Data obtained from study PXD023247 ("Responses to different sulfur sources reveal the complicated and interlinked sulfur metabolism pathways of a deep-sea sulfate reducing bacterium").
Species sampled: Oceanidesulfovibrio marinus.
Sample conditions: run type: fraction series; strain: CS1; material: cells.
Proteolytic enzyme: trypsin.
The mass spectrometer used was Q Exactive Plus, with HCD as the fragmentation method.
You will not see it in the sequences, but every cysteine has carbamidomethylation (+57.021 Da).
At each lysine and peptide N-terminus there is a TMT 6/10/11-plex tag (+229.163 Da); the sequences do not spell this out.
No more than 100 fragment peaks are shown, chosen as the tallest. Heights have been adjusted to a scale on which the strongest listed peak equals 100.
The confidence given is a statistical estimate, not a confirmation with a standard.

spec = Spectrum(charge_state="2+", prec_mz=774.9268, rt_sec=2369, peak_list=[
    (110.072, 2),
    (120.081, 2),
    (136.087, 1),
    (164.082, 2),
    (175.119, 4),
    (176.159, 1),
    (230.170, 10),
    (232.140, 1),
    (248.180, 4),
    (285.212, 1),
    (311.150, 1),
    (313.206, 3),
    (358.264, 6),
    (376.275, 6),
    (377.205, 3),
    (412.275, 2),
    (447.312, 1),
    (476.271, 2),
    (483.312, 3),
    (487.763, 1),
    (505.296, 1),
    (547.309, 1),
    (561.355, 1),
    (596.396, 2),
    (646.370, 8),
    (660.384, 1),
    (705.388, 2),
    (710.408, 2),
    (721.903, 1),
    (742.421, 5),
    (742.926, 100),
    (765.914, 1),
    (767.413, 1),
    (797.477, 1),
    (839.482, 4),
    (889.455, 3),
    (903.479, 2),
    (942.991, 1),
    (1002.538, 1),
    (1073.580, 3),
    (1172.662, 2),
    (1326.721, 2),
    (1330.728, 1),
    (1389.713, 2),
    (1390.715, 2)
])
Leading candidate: M(+15.99)VALGADAVMIGR 99%
Theoretical neutral mass: 1547.8367 Da; Precursor mass error: +1.5 ppm; Intensity explained: 72%; Bonds covered: 8 of 12; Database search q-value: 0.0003; Protein's organism: Oceanidesulfovibrio marinus; Order not fixed by the main ion series: G5-D7, A8-V9, M10-I11
Ion assignments: {"parent-CH4SO^2": 742.926, "whole tag": 230.170, "y6": 646.370, "b7-CH4SO": 839.482, "y1": 175.119, "b9": 1073.580, "b1": 377.205, "y9": 889.455, "b3-CH4SO": 483.312, "b2-CH4SO": 412.275, "b4-CH4SO": 596.396, "b2": 476.271, "b7": 903.479, "y2": 232.140, "y10": 1002.538, "b3": 547.309, "parent-H2O^2": 765.914}